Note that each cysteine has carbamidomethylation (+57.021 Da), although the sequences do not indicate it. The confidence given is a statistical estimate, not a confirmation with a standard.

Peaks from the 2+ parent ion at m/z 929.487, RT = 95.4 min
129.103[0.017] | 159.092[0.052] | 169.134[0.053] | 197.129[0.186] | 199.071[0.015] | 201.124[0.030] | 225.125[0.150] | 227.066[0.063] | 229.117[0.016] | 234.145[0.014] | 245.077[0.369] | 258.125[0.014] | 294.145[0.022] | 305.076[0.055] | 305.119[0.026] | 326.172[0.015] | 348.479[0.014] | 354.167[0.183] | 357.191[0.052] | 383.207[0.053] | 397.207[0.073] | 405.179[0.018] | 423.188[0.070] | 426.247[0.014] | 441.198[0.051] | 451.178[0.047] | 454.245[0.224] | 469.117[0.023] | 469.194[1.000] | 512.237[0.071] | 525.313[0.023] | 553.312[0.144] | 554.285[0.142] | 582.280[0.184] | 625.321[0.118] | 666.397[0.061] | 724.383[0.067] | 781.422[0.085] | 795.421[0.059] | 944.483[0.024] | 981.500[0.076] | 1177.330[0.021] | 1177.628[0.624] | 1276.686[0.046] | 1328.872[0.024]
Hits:
- [Gln->pyro-Glu]-QLEDLVPVWAVLDYSK (0.99)
Monoisotopic mass: 1856.9560 Da
Share of listed intensity explained: 90%
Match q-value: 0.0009
Protein match: ACT domain-containing protein (SMACR_02388, A0A8S8ZRP7)
Organism: Sordaria macrospora
Residues the ladder does not order: Q1-L2, P7-V8, S15-K16
Annotation: y2 = 234.145, y3 = 397.207, y4 = 512.237, y5 = 625.321, y6 = 724.383, y7 = 795.421, y8 = 981.500, y10 = 1177.628, y11 = 1276.686, b2 = 225.125, b3 = 354.167, b4 = 469.194, b5 = 582.280, y1-H2O = 129.103, b4-H2O = 451.178, a2 = 197.129, a3 = 326.172, a4 = 441.198, a5 = 554.285, int DL-CO = 201.124, int ED-H2O = 227.066, int DL = 229.117, int ED = 245.077, int WA = 258.125, int VWA = 357.191, int PVW = 383.207, int PVWA = 454.245, int PVWAV = 553.312, int PVWAVL = 666.397, imm W = 159.092

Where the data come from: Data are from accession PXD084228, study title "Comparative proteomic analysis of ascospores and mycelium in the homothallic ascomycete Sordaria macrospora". The sample is from Sordaria macrospora. Conditions of this sample: genotype: wild type; medium: SWG medium. Enzymatic digestion was performed using trypsin. Instrument used: Q Exactive HF. Fragmentation used: HCD.